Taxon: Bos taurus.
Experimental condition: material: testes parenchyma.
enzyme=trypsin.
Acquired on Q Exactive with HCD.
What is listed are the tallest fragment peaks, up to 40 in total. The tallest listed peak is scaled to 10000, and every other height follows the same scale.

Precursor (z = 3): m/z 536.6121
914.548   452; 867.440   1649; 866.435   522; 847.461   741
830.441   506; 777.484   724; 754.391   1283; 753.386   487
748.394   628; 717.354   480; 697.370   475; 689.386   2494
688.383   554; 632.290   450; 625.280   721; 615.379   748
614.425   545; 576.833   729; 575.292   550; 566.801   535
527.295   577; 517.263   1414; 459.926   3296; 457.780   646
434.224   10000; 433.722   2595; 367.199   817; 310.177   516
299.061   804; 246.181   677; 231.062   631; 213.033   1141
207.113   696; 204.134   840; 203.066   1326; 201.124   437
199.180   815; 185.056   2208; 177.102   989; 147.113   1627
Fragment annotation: 147.113 is y1+, 203.066 is a2+, 231.062 is b2+, 246.181 is y2+, 457.780 is y8++, 459.926 is y12+++, 576.833 is y10++, 614.425 is y6+, 632.290 is b11++, 689.386 is y12++, 777.484 is y7+, 914.548 is y8+
Candidates, best first:
  DDPQTHHYVVAVVK: secure, 99%
Mods: none
Chemical formula: C72H110N20O22
Calculated mass: 1606.8104 Da
Intensity explained: 29%
Observed mass: 1606.814 Da